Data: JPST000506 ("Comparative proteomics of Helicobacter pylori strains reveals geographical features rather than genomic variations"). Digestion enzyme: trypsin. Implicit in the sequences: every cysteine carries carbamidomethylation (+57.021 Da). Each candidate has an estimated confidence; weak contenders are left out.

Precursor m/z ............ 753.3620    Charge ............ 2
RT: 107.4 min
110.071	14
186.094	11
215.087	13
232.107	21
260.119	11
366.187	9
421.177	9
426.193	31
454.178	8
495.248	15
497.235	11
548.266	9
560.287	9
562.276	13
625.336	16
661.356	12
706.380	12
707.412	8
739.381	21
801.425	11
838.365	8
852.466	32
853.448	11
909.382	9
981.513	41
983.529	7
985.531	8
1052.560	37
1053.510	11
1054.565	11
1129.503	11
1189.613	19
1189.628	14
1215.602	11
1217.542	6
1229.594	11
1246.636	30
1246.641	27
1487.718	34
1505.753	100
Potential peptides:
1) CVGHAEINHEALR, probability 45%
2) CVGHAEINHEAIR, probability 45%
The sequence fits with Ile and with Leu.
Measured neutral mass: 1504.709 Da
Labelled peaks, assuming the first: immonium H 110.07; a2 232.11; y5 625.34; y6 739.38; y7 852.47; y8 981.51; y9 1052.56; b10-H2O 1129.50; y10 1189.61; y11-NH3 1229.59; y11 1246.64